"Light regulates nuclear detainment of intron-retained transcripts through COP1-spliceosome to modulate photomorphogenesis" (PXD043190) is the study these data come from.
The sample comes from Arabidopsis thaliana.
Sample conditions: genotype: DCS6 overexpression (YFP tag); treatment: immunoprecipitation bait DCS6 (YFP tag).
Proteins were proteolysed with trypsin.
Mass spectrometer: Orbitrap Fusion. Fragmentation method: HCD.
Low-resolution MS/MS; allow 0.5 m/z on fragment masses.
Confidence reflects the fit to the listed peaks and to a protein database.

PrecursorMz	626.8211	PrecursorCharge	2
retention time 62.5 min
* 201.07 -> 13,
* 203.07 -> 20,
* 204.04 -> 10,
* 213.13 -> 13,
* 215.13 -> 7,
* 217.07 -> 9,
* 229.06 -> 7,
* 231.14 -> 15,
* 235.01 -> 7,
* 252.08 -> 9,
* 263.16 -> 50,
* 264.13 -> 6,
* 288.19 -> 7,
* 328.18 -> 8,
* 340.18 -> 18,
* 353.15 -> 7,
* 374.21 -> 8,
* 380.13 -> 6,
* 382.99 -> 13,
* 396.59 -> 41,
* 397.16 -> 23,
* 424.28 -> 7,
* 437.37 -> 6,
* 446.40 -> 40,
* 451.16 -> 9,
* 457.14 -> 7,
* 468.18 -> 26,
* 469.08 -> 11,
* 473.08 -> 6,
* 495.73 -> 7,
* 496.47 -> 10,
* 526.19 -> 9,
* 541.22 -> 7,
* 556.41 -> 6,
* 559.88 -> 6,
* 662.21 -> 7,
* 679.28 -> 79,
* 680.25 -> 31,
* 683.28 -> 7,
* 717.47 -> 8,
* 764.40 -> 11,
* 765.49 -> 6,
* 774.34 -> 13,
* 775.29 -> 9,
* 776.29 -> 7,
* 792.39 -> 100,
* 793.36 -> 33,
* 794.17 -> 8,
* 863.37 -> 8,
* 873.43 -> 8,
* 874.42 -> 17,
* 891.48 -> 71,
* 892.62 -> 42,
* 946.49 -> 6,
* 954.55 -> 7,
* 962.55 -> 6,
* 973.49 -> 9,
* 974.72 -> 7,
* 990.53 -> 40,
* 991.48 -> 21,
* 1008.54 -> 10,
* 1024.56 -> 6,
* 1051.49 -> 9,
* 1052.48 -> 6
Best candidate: NHTDPNIVVML [99%]
Modifications: none; Chemical formula: C54H89N15O17S; Mass error: -0.4 ppm; Share of listed intensity explained: 64%; Bonds covered: 7 of 10; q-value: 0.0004; Specificity: one end was not made by the enzyme
Annotated peaks: 235.01 b2-NH3; 252.08 b2; 263.16 y2; 340.18 b6^2; 353.15 b3; 446.40 b8^2; 451.16 b4-NH3; 468.18 b4; 469.08 b4 M+1; 556.41 y5-H2O; 662.21 b6-NH3; 679.28 b6; 680.25 b6 M+1; 764.40 a7; 774.34 b7-H2O; 792.39 b7; 793.36 b7 M+1; 873.43 b8-H2O; 874.42 b8-NH3; 891.48 b8; 892.62 b8 M+1; 962.55 a9; 973.49 b9-NH3; 990.53 b9; 991.48 b9 M+1